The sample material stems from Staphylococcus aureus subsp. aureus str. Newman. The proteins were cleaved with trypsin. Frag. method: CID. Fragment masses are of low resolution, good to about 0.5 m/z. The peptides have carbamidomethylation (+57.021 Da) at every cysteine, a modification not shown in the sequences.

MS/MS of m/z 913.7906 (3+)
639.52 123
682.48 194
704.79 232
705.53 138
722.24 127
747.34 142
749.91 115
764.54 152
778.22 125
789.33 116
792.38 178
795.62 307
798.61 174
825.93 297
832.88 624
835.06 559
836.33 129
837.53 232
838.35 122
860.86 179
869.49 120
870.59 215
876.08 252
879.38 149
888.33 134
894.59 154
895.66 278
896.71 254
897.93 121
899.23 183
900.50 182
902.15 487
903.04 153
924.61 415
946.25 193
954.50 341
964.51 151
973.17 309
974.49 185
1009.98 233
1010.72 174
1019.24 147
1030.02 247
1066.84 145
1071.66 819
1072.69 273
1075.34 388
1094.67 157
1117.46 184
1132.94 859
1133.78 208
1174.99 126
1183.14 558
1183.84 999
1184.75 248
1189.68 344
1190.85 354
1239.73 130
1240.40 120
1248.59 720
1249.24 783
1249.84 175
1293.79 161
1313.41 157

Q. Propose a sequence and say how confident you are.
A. NEMTDLQSTHK(+8.01)DFLFEIEEVGIK(+8.01)
Estimated confidence: near certain, 99%

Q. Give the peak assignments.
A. 682.48 y6, 795.62 y7 +I, 924.61 y8 +E, 1071.66 y9 +F, 1184.75 y10 +L, 954.50 y16²⁺, 1075.34 y18²⁺ +LQ, 1132.94 y19²⁺ +D, 1183.14 y20²⁺ +T, 1248.59 y21²⁺ +M, 832.88 y21³⁺, 1313.41 y22²⁺ +E, 835.06 b14²⁺, 973.17 b16²⁺ +FE, 1072.69 y9 iso1

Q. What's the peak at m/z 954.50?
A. The signal at m/z 954.50 is annotated y16²⁺: the last 16 residues (STHKDFLFEIEEVGIK), charge 2+.

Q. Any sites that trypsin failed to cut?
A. Missed cleavages: none.

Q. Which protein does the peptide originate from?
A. GTP cyclohydrolase FolE2 (folE2, A6QEL9), residues 31 to 53.

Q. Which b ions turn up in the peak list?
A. b14 and b16.